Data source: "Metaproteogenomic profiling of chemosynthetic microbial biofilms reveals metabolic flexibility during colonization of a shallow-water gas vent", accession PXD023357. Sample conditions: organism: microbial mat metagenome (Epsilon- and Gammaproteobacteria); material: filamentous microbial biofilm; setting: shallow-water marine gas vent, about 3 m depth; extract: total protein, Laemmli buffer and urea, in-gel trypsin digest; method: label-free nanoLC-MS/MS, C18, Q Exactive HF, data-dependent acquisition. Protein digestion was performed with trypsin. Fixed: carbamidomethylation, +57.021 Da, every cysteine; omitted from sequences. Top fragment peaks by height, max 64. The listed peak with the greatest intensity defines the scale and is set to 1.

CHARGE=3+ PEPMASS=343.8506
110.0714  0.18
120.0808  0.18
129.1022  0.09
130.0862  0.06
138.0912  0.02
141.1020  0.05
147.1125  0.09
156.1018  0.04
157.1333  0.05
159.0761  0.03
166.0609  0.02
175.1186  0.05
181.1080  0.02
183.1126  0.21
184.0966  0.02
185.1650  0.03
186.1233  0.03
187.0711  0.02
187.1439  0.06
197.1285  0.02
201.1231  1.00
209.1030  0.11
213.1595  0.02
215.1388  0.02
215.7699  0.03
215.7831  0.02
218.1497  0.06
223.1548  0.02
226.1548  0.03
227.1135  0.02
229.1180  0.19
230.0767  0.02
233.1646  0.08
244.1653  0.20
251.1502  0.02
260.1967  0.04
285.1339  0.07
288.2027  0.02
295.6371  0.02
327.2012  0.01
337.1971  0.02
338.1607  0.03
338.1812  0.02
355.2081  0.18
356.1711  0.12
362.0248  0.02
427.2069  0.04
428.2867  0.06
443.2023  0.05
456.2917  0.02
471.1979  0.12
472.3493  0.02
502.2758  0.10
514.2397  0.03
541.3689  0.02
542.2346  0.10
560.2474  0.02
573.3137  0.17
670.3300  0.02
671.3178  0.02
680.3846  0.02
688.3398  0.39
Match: LDLDAFHAK
Match confidence: tentative
Competing matches: LDIDAFHAK [tentative]
The sequence fits with Ile and with Leu.
Measured neutral mass: 1028.530 Da
Peak annotations for the first candidate:
147.1125 y1
218.1497 y2
355.2081 y3
502.2758 y4
573.3137 y5
688.3398 y6
229.1180 b2
129.1022 y1-H2O
130.0862 y1-NH3
337.1971 y3-H2O
670.3300 y6-H2O
671.3178 y6-NH3
201.1231 a2
159.0761 internal DA-CO
181.1080 internal HA-CO
187.0711 internal DA
209.1030 internal HA
285.1339 internal FH
356.1711 internal AFH
427.2069 internal AFHA
471.1979 internal DAFH
110.0714 immonium H
120.0808 immonium F